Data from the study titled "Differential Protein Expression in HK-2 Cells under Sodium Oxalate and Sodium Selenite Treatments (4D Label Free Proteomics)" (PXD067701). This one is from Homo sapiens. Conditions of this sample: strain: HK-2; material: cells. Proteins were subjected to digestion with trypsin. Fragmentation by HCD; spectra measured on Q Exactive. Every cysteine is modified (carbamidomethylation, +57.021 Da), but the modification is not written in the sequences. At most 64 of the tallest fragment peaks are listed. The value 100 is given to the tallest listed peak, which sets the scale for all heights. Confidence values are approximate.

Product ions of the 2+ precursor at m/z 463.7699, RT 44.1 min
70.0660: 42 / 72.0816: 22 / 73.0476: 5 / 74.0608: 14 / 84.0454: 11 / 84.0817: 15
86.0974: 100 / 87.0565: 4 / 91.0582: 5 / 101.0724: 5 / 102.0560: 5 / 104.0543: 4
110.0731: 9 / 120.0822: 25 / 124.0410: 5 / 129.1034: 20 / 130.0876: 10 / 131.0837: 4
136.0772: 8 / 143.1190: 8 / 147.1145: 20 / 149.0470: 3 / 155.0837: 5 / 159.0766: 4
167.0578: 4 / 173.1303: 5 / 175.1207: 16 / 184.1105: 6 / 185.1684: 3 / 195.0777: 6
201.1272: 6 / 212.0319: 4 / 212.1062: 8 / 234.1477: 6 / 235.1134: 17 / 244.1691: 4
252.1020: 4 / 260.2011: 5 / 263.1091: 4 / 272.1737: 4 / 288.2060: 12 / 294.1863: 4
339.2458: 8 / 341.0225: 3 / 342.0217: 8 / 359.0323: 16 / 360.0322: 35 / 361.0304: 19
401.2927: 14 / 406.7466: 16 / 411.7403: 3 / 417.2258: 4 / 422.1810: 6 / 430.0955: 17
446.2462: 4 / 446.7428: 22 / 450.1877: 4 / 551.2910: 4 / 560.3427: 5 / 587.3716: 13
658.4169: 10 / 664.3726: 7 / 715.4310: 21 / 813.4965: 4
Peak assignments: 175.1207 -> y1, 288.2060 -> y2, 401.2927 -> y3, 587.3716 -> y4, 294.1863 -> y4++, 658.4169 -> y5, 715.4310 -> y6, 406.7466 -> y7++, 212.1062 -> b2, 195.0777 -> b2-NH3, 252.1020 -> b3-NH3, 87.0565 -> a1, 184.1105 -> a2, 70.0660 -> imm P, 86.0974 -> imm L/I
Candidate sequences:
1. NPGAWILR	firm, 99%
Theoretical neutral mass: 925.5134 Da
Matched intensity: 39%
Precursor neutral mass: 925.525 Da
Peptide ends: one end was not made by the enzyme
Stretches of unproven order: none